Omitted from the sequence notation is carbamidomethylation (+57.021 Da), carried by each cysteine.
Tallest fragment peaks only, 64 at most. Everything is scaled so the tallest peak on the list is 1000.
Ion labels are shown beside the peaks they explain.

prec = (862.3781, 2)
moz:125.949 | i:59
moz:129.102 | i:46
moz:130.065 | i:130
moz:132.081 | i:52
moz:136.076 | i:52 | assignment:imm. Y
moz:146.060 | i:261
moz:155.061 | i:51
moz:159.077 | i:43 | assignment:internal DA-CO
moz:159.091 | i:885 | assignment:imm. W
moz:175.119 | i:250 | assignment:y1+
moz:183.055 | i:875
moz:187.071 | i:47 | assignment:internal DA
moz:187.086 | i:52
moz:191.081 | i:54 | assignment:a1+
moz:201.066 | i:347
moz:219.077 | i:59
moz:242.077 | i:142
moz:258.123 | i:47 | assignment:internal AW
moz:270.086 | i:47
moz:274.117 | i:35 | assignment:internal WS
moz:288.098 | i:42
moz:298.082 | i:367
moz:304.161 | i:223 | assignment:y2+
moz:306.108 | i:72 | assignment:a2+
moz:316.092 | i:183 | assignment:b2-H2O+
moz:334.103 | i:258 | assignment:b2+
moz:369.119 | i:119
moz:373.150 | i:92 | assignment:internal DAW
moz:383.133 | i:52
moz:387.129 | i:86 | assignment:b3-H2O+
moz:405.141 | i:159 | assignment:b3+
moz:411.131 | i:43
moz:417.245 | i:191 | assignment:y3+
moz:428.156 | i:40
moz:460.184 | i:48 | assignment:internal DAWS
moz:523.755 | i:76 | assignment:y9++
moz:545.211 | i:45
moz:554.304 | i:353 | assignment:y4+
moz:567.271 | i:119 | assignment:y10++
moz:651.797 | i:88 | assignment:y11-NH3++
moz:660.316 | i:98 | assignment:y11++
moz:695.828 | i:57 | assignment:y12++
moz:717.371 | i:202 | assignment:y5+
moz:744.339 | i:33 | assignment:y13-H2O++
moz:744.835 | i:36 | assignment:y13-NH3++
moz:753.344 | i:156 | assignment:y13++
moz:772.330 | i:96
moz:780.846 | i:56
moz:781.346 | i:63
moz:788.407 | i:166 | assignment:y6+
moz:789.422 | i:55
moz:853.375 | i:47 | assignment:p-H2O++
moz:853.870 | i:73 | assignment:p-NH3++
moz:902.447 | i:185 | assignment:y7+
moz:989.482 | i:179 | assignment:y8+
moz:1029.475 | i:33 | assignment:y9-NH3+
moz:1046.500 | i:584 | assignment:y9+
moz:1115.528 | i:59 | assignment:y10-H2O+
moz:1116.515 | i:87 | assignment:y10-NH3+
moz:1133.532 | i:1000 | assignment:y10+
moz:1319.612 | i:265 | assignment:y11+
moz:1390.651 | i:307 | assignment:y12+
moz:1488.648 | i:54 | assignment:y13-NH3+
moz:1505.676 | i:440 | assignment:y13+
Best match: W(+31.99)DAWSGSNAYHIER
Confidence in the match: fairly confident, 90%
Modifications: dioxidation on W1; Molecular formula: C76H102N22O25; Monoisotopic mass: 1722.7386 Da; Precursor error: +1.7 ppm; Intensity explained: 71%; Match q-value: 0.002; Species: Homo sapiens; Measured neutral mass: 1722.742 Da

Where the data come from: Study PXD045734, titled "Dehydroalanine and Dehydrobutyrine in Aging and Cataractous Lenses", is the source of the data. Organism: Homo sapiens. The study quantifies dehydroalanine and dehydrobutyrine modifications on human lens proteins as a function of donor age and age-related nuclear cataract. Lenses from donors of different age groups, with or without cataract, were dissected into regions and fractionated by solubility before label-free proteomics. Sample conditions: material: lens fiber cells; extract: urea-insoluble fraction; lens region: outer nucleus. Digestion enzyme: trypsin. Fragmentation: HCD; instrument: Q Exactive.